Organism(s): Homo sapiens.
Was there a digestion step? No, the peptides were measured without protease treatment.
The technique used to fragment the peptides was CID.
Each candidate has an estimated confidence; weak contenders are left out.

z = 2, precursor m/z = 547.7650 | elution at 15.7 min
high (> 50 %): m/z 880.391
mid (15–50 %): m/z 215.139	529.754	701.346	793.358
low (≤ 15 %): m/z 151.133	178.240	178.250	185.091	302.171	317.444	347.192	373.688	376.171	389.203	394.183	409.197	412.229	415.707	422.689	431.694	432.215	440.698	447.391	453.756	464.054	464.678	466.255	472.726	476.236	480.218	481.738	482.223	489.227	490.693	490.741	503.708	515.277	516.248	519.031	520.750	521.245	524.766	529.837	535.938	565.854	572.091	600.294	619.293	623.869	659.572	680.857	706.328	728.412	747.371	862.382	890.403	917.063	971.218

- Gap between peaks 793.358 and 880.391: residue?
  Delta = 87.033; match: serine (S) (residue mass 87.032).

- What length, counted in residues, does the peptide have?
  Residues: 10.

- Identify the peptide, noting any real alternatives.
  {"HQQPQSSSPV": "near certain, 99%"}

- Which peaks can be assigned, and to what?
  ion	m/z
y2	215.139
y3	302.171
y4	389.203
y5	476.236
y7	701.346
b3	394.183
b5	619.293
b6	706.328
b7	793.358
b8	880.391
b8²⁺	440.698
b9²⁺	489.227
b3-H2O	376.171
b8-H2O	862.382
b8-H2O²⁺	431.694
b9-H2O²⁺	480.218
SP internal	185.091